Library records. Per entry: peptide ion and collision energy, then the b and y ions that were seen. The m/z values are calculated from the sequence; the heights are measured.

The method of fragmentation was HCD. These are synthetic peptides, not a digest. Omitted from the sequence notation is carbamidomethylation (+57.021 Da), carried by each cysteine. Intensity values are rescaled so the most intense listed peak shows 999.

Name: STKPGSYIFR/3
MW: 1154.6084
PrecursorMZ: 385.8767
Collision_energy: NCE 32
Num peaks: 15
175.119 667 y1
189.087 69 b2
218.139 26 y3++
322.187 999 y2
414.235 16 b4
420.224 157 y7++
435.271 861 y3
471.256 22 b5
484.272 55 y8++
558.288 68 b6
598.335 198 y4
685.367 77 y5
721.352 29 b7
742.388 226 y6
839.441 715 y7

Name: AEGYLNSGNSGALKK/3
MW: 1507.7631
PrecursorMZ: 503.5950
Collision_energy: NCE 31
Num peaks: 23
147.113 143 y1
201.087 481 b2
258.108 113 b3
275.208 79 y2
302.195 18 y6++
359.216 24 y7++
387.727 32 y8++
388.292 44 y3
421.172 36 b4
431.243 95 y9++
459.329 24 y4
488.265 291 y10++
516.350 72 y5
544.807 454 y11++
603.382 85 y6
626.338 114 y12++
654.849 999 y13++
717.425 62 y7
719.370 155 y14++
774.447 161 y8
861.479 225 y9
975.522 284 y10
1088.606 48 y11

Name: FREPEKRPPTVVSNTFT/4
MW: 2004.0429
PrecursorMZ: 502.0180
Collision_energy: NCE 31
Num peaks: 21
120.066 899 y1
265.640 18 b4++
267.134 147 y2
304.177 28 b2
330.161 16 b5++
413.560 70 b10+++
433.219 111 b3
446.582 180 b11+++
472.259 69 b7++
479.605 169 b12+++
508.616 189 b13+++
546.630 242 b14+++
580.313 336 b15+++
619.836 266 b10++
629.336 28 b16+++
659.315 107 b5
669.370 885 b11++
718.904 736 b12++
762.420 465 b13++
819.442 999 b14++
869.965 207 b15++

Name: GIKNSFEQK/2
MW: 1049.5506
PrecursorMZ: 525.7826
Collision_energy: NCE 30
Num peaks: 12
147.113 663 y1
171.113 106 b2
275.171 106 y2
404.214 48 y3
413.251 47 b4
440.730 999 y7++
551.282 159 y4
638.314 251 y5
752.357 929 y6
776.394 102 b7
880.452 526 y7
904.452 72 b8

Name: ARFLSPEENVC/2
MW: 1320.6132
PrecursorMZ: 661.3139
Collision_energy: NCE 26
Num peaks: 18
179.048 999 y1
228.146 40 b2
278.117 338 y2
375.214 30 b3
392.160 51 y3
401.216 28 b7++
465.738 134 b8++
488.298 323 b4
521.202 39 y4
522.759 234 b9++
572.293 363 b10++
575.330 614 b5
747.298 219 y6
801.425 248 b7
834.330 112 y7
930.468 428 b8
1044.511 904 b9
1143.579 819 b10

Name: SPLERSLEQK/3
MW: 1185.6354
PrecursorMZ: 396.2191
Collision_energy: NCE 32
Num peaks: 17
147.113 292 y1
185.092 114 b2
259.153 14 y4++
275.171 133 y2
292.164 21 b5++
380.719 60 y6++
404.214 22 y3
445.241 398 y7++
501.783 999 y8++
517.298 11 y4
550.309 266 y9++
583.320 41 b5
604.330 18 y5
670.352 13 b6
889.474 54 y7
912.479 18 b8
1002.558 32 y8

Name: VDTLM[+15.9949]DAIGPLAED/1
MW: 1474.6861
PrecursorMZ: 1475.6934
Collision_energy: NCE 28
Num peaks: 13
429.234 51 b4
544.261 660 y5
576.270 124 b5
601.283 999 y6
691.297 191 b6
714.367 403 y7
762.334 866 b7
785.404 177 y8
875.418 668 b8
932.439 261 b9
1142.576 135 b11
1213.613 95 b12
1342.656 72 b13

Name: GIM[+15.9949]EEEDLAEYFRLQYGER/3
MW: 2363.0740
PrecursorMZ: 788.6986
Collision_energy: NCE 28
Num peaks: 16
171.113 96 b2
175.119 70 y1
318.148 178 b3
383.198 31 y6++
447.191 71 b4
576.233 53 b5
616.315 201 y9++
680.836 139 y10++
716.354 336 y11++
772.896 334 y12++
820.303 45 b7
830.410 480 y13++
894.931 884 y14++
959.453 791 y15++
1023.974 999 y16++
1097.491 103 y17++

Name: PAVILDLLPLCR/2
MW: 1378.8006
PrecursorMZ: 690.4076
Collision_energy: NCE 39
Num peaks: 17
169.097 999 b2
175.119 149 y1
268.166 805 b3
335.150 33 y2
381.250 156 b4
448.234 15 y3
494.334 19 b5
545.286 374 y4
609.361 48 b6
658.370 155 y5
722.445 9 b7
771.455 380 y6
886.482 309 y7
999.566 363 y8
1112.650 208 y9
1211.718 78 y10
1282.755 49 y11

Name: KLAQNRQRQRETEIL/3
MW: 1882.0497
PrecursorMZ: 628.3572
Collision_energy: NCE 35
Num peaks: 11
132.102 695 y1
242.186 262 b2
245.186 206 y2
498.297 194 b8++
586.823 191 y9++
640.376 174 b10++
711.426 80 b6
785.924 105 y12++
819.943 168 b13++
821.443 999 y13++
877.985 415 y14++

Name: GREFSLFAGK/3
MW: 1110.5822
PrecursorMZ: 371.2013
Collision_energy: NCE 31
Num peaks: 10
147.113 436 y1
204.134 999 y2
211.624 56 y4++
275.171 884 y3
343.172 327 b3
422.240 957 y4
490.241 316 b4
535.324 81 y5
577.273 785 b5
690.357 238 b6

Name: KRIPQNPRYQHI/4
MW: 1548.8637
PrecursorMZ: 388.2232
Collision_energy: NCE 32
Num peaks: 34
132.102 692 y1
248.174 470 b4++
269.161 493 y2
271.817 34 y6+++
280.645 10 y4++
285.203 155 b2
312.203 29 b5++
330.870 28 b8+++
358.696 21 y5++
369.224 53 b6++
384.868 188 y9+++
397.219 27 y3
398.287 81 b3
407.222 999 y6++
417.751 15 b7++
422.563 58 y10+++
427.911 105 b10+++
464.243 655 y7++
473.597 41 b11+++
474.597 438 y11+++
495.340 219 b4
495.801 154 b8++
528.273 165 y8++
560.283 145 y4
576.799 254 y9++
577.333 623 b9++
623.399 134 b5
633.341 626 y10++
641.362 963 b10++
716.384 20 y5
737.442 29 b6
813.437 114 y6
927.480 53 y7
1055.538 14 y8

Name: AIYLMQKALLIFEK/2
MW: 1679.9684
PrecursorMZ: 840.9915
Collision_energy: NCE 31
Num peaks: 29
147.113 303 y1
185.128 308 b2
276.155 296 y2
348.192 999 b3
423.224 641 y3
461.276 360 b4
516.799 52 b9++
536.308 280 y4
573.341 58 b10++
592.316 91 b5
610.857 120 y10++
649.392 172 y5
667.399 224 y11++
720.375 86 b6
748.931 518 y12++
762.476 151 y6
805.473 40 y13++
833.513 404 y7
848.470 99 b7
919.507 181 b8
961.608 379 y8
1032.591 193 b9
1089.667 365 y9
1145.675 237 b10
1220.707 537 y10
1258.759 141 b11
1333.791 179 y11
1405.828 44 b12
1496.854 112 y12